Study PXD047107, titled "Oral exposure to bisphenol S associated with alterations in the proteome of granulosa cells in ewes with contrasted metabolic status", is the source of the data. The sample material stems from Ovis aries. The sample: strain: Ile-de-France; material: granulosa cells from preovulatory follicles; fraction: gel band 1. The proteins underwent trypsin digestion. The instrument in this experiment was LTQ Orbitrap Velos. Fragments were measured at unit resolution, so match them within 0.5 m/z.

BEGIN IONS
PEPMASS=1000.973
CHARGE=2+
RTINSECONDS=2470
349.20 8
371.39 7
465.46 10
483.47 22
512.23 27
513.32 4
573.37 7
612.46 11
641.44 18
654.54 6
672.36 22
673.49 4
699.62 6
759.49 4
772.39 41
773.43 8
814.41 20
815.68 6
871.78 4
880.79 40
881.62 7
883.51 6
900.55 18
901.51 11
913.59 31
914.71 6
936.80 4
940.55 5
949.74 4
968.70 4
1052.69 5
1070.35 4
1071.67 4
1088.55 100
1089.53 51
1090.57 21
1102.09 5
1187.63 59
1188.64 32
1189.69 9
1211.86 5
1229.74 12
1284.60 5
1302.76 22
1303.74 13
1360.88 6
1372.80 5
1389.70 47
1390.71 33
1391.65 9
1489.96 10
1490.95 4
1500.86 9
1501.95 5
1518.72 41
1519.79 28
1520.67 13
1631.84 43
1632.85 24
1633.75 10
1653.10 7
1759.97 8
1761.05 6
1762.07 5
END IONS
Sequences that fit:
1. IQKLESDVSTQMEYC[Propionamide]R (moderate, 75%)
Precursor neutral mass: 1999.931 Da
Fragment ions: 349.20 = y2; 465.46 = b4-H2O; 483.47 = b4; 512.23 = y3; 513.32 = y3 13C; 612.46 = b5; 641.44 = y4; 699.62 = b6; 772.39 = y5; 773.43 = y5 13C; 814.41 = b7; 880.79 = y14(2+); 883.51 = y6-NH3; 900.55 = y6; 901.51 = y6 13C; 913.59 = b8; 914.71 = b8 13C; 1088.55 = y8; 1089.53 = y8 13C; 1187.63 = y9; 1188.64 = y9 13C; 1211.86 = b11-H2O; 1229.74 = b11; 1284.60 = y10-H2O; 1302.76 = y10; 1303.74 = y10 13C; 1360.88 = b12; 1389.70 = y11; 1390.71 = y11 13C; 1489.96 = b13; 1490.95 = b13 13C; 1518.72 = y12; 1519.79 = y12 13C; 1631.84 = y13; 1632.85 = y13 13C; 1759.97 = y14; 1761.05 = y14 13C